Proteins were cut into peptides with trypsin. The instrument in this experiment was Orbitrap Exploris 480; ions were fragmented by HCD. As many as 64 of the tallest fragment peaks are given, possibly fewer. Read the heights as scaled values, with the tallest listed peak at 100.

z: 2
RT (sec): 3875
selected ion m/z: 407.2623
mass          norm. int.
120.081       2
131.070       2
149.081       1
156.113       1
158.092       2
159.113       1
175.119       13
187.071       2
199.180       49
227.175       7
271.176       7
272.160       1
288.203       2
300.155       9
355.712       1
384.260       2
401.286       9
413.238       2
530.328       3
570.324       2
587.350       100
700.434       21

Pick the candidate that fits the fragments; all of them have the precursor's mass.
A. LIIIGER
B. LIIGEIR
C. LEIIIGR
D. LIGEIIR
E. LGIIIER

LIGEIIR, option D.

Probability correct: 98%
Ions assigned: 587.350 is y(5) | 199.180 is a(2) | 700.434 is y(6) | 175.119 is y(1) | 401.286 is y(3) | 300.155 is internal IGE | 271.176 is y(2)-NH3 | 227.175 is b(2) | 530.328 is y(4) | 187.071 is internal GE | 570.324 is y(5)-NH3 | 413.238 is b(4) | 158.092 is y(1)-NH3 | 384.260 is y(3)-NH3 | 288.203 is y(2)